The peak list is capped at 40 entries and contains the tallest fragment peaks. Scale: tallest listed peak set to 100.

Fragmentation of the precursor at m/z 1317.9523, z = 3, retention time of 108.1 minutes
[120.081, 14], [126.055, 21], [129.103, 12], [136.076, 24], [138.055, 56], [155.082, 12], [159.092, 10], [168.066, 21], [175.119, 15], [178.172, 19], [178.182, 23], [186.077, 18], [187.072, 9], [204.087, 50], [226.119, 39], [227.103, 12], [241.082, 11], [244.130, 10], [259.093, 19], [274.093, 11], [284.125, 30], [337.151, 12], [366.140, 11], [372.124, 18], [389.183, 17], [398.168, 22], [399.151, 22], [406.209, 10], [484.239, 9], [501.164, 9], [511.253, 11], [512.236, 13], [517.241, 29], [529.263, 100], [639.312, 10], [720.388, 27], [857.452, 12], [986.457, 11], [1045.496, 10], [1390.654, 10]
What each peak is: 529.263 is y5, 1045.496 is y9, 244.130 is b2 +KD, 511.253 is y5-H2O, 512.236 is y5-NH3, 639.312 is y6-H2O, 226.119 is b2-H2O, 227.103 is b2-NH3, 284.125 is int. PGE, 389.183 is int. PQY, 398.168 is int. PGEN, 517.241 is int. PQYQ, 120.081 is imm F, 136.076 is imm Y
Top candidate: KDPEERPTFEYLQGFLEDYFTATEPQYQPGENL (tentative, 60%); alternatively something unlisted (tentative, 40%)
Observed mass: 3950.835 Da

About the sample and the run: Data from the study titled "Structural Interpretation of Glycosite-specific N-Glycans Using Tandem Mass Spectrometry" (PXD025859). Conditions of this sample: organism: Mus musculus; material: brain; treatment: untreated; extract: MAX glycopeptide enrichment. Protease for the digest: trypsin. Recorded with HCD fragmentation (instrument: Orbitrap Fusion Lumos).